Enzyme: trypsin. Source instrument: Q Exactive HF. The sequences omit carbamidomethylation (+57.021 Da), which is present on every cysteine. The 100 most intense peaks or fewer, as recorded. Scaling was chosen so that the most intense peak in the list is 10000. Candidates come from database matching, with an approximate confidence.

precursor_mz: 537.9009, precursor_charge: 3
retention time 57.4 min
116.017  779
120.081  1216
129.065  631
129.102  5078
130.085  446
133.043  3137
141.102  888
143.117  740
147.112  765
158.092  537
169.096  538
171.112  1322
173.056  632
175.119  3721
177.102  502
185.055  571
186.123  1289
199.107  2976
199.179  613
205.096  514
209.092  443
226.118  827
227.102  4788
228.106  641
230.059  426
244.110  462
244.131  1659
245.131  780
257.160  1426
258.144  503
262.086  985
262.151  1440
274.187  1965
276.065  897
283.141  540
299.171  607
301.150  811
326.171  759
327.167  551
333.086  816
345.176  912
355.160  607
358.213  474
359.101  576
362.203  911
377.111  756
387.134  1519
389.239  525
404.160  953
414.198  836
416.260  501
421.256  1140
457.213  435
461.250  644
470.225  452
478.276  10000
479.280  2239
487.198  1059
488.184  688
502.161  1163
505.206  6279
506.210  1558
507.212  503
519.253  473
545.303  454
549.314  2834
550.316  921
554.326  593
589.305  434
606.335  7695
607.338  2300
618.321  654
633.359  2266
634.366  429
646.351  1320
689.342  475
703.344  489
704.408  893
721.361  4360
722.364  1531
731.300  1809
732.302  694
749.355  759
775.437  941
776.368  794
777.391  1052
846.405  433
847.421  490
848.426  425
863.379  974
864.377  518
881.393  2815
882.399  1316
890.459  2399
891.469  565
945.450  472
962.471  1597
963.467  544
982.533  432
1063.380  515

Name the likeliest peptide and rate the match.
KDTCPECDGAGFVR
Confidence in the match: firm, 99%

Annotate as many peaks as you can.
120.08 (Imm-F); 129.07 (int. GA); 133.04 (Imm-C(cam)); 158.09 (y1-NH3); 173.06 (int. DG); 175.12 (y1); 177.10 (int. GF-CO); 205.10 (int. GF); 226.12 (b2-H2O); 227.10 (b2-NH3); 228.11 (b2-NH3 M+1); 244.13 (b2); 257.16 (y2-NH3); 262.09 (int. TC); 274.19 (y2); 276.07 (int. CD); 327.17 (b3-H2O); 333.09 (int. CDG); 345.18 (b3); 359.10 (int. DTC-H2O); 377.11 (int. DTC); 387.13 (int. CPE); 421.26 (y3); 461.25 (y4-NH3); 478.28 (y4); 479.28 (y4 M+1); 487.20 (b4-H2O); 488.18 (b4-NH3); 502.16 (int. PECD); 505.21 (b4); 506.21 (b4 M+1); 507.21 (b4 M+2); 549.31 (y5); 550.32 (y5 M+1); 589.31 (y6-NH3); 606.34 (y6); 607.34 (y6 M+1); 721.36 (y7); 722.36 (y7 M+1); 731.30 (b6); 732.30 (b6 M+1); 863.38 (y8-H2O); 864.38 (y8-H2O M+1); 881.39 (y8); 882.40 (y8 M+1); 1063.38 (b9)
Probable co-eluting peptide: GKDAAPFLEK (2+), giving 147.11 (y1); 186.12 (b2); 301.15 (b3); 389.24 (y3); 633.36 (y5); 775.44 (y7); 890.46 (y8)